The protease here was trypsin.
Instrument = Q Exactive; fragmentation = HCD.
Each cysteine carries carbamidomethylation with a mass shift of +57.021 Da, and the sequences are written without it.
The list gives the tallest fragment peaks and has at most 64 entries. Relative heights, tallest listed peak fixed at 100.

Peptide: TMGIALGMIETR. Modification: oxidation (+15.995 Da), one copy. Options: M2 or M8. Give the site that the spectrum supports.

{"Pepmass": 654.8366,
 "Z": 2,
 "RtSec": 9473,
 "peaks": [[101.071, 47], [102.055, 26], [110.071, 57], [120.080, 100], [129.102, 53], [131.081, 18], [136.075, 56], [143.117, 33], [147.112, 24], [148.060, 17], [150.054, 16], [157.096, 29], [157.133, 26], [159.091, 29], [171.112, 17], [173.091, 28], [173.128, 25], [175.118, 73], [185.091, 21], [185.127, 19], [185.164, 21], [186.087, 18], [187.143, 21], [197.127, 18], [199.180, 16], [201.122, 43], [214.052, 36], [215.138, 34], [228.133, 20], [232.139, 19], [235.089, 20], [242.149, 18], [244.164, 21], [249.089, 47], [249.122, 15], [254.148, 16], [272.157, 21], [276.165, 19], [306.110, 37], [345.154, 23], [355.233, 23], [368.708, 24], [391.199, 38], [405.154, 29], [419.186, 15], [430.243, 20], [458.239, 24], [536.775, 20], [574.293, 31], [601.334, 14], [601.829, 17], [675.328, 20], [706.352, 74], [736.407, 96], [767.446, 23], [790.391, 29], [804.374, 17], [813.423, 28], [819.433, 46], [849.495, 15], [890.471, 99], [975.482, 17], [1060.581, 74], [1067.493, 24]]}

M2 is the site: TM[+15.9949]GIALGMIETR. A modification at M2 accounts for y6+ at 706.352, y8+ at 890.471 and y10+ at 1060.581, whereas one at M8 does not.

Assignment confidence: 0.99
Labelled peaks:
890.471 → y8+
1060.581 → y10+
706.352 → y6+
175.118 → y1+
249.089 → b2+
819.433 → y7+
306.110 → b3+
102.055 → imm E
355.233 → int. GIAL
185.091 → b2-CH4SO+
276.165 → y2+
242.149 → int. GIA